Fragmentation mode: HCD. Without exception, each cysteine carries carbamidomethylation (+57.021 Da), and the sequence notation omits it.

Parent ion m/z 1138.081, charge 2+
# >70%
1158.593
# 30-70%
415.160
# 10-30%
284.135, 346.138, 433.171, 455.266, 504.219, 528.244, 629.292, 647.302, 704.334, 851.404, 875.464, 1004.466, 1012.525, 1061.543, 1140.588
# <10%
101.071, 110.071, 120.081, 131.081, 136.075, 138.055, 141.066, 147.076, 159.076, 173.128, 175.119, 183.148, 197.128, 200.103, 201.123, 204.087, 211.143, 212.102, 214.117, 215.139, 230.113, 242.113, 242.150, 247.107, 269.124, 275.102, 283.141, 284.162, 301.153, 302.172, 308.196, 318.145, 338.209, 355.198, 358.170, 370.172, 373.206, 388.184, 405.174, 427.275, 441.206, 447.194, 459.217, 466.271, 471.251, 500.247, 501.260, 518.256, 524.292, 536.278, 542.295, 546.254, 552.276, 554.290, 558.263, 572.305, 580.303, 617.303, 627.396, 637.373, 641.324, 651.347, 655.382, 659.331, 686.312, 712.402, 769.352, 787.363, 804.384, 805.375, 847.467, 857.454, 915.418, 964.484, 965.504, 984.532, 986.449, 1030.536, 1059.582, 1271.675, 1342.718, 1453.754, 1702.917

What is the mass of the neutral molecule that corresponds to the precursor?
A neutral mass of 2274.147 Da follows from (m/z − 1.00728) × 2.

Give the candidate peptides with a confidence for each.
[-17.0265]-QYASLTGTQALPPLFSLGYHQ
Certainty: confident, 99%

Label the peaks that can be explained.
101.071: immonium Q
110.071: immonium H
120.081: immonium F
131.081: AS-CO internal
136.075: immonium Y
141.066: AS-H2O internal
147.076: y1+
159.076: AS internal
173.128: SL-CO internal
183.148: LP-CO internal
197.128: LT-H2O internal
200.103: QA internal
201.123: SL internal
211.143: LP internal
212.102: TQ-H2O internal
215.139: LT internal
230.113: TQ internal
247.107: a2+
275.102: b2+
283.141: TQA-H2O internal
284.135: y2+
284.162: SLT-H2O internal
301.153: TQA internal
302.172: SLT internal
308.196: LPP internal
318.145: a3+
346.138: b3+
358.170: GTQA internal
373.206: ASLT internal
388.184: TGTQ internal
405.174: a4+
415.160: b4-H2O+
433.171: b4+
447.194: y3+
455.266: PPLF internal
504.219: y4+
518.256: a5+
528.244: b5-H2O+
542.295: PPLFS internal
546.254: b5+
617.303: y5+
629.292: b6-H2O+
647.302: b6+
655.382: PPLFSL internal
686.312: b7-H2O+
787.363: b8-H2O+
805.375: b8+
851.404: y7+
915.418: b9-H2O+
964.484: y8+
965.504: y18++
986.449: b10-H2O+
1004.466: b10+
1061.543: y9+
1140.588: y10-H2O+
1158.593: y10+
1271.675: y11+
1342.718: y12+
1453.754: y13-NH3+

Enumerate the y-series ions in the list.
y1, y2, y3, y4, y5, y7, y8, y9, y10, y11, y12 and y18.

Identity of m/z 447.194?
Ion: y3+. m/z: 447.194. Corresponds to the last 3 residues (YHQ), charge 1+.